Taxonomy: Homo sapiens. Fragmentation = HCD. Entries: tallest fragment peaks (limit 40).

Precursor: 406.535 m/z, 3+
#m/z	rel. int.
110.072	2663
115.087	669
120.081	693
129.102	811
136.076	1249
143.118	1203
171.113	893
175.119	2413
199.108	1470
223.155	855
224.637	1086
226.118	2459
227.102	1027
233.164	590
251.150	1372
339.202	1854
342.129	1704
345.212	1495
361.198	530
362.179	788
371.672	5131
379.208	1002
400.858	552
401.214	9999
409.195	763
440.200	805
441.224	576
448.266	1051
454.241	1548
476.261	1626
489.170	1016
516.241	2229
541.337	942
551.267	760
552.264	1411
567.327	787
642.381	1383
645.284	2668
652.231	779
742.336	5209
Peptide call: PQLHPEDPER
Estimated probability: 99%
Modifications: none
Formula: C52H80N16O18
Bonds covered: 7 of 9
Observed mass: 1216.583 Da
Order not shown by the fragments: P1-Q2, P8-E9
Labelled peaks: 110.072 (Imm-H), 175.119 (y1), 199.108 (int. PE-CO), 223.155 (int. LH-CO), 226.118 (b2), 227.102 (int. PE), 251.150 (int. LH), 339.202 (b3), 342.129 (int. PED), 371.672 (y6^2+), 379.208 (int. QLH), 400.858 (precursor-NH3^3+), 401.214 (y3), 409.195 (b7^2+), 440.200 (y7^2+), 448.266 (a4), 476.261 (b4), 516.241 (y4), 552.264 (y9-NH3^2+), 645.284 (y5), 742.336 (y6)